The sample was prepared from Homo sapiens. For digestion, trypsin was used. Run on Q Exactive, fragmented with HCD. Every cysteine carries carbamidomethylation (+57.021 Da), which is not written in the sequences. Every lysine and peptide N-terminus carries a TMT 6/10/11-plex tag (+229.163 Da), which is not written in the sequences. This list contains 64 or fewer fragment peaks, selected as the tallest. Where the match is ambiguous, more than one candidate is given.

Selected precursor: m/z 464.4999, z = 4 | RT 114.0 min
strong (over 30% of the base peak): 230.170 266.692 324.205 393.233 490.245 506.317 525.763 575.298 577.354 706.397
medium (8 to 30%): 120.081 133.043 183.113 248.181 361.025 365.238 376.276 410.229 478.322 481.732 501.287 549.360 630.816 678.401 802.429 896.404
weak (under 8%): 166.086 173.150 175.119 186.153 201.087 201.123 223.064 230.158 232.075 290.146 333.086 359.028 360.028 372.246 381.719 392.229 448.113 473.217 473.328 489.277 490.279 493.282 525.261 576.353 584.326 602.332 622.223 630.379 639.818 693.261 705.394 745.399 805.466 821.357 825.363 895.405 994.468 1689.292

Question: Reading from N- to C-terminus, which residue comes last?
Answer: K, lysine.

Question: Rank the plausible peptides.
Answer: YLAEVACGDDRK
Match confidence: almost certain

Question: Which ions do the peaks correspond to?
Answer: 376.28 = y_1; 266.69 = y_2^2+; 324.21 = y_3^2+; 381.72 = y_4^2+; 410.23 = y_5^2+; 490.25 = y_6^2+; 525.76 = y_7^2+; 575.30 = y_8^2+; 639.82 = y_9^2+; 393.23 = b_1; 506.32 = b_2; 577.35 = b_3; 706.40 = b_4; 805.47 = b_5; 630.38 = y_3-NH3; 745.40 = y_4-NH3; 802.43 = y_5-NH3; 481.73 = y_6-NH3^2+; 630.82 = y_9-H2O^2+; 365.24 = a_1; 478.32 = a_2; 549.36 = a_3; 678.40 = a_4; 201.09 = int(AE); 232.08 = int(AC); 333.09 = int(CGD); 448.11 = int(CGDD); 133.04 = imm(C(cam)); 230.17 = intact tag